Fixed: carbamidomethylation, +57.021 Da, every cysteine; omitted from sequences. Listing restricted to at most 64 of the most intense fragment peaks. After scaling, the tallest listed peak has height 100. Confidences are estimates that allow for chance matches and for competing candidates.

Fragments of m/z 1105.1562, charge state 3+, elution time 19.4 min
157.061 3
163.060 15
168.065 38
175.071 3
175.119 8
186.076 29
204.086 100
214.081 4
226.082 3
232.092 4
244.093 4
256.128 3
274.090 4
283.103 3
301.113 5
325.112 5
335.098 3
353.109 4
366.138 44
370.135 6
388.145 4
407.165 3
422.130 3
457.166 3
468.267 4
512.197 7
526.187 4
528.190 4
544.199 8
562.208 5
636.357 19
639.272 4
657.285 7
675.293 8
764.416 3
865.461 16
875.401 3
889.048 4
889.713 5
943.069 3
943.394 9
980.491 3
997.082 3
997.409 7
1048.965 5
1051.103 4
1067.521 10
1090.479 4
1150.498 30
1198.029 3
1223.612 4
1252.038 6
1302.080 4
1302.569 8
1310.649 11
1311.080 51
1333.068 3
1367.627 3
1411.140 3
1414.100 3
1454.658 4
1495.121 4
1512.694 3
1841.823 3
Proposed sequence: SGSSSSSIPESQSNHSNQSDSGVSDTQPAGHVR (prob. 99%)
Modifications: none; Formula: C129H205N45O58; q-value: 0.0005; Measured neutral mass: 3312.447 Da
Explained peaks: y1 = 175.119, b3-H2O = 214.081, b3 = 232.092, b4-H2O = 301.113, b5-H2O = 388.145, y4 = 468.267, b7-H2O = 562.208, y6 = 636.357, b8-H2O = 675.293, y7 = 764.416, y8 = 865.461, y9 = 980.491, y10 = 1067.521, y21 2+ = 1090.479, y23 2+ = 1198.029, y12 = 1223.612, y25-H2O 2+ = 1302.080, y25-NH3 2+ = 1302.569, y13 = 1310.649, y25 2+ = 1311.080, y26 2+ = 1367.627, y27 2+ = 1411.140, y28 2+ = 1454.658, y15 = 1512.694, y18 = 1841.823

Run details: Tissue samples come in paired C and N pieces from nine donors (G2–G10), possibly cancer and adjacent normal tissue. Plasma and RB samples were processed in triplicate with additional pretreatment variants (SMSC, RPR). Protease for the digest: trypsin. These are HCD spectra.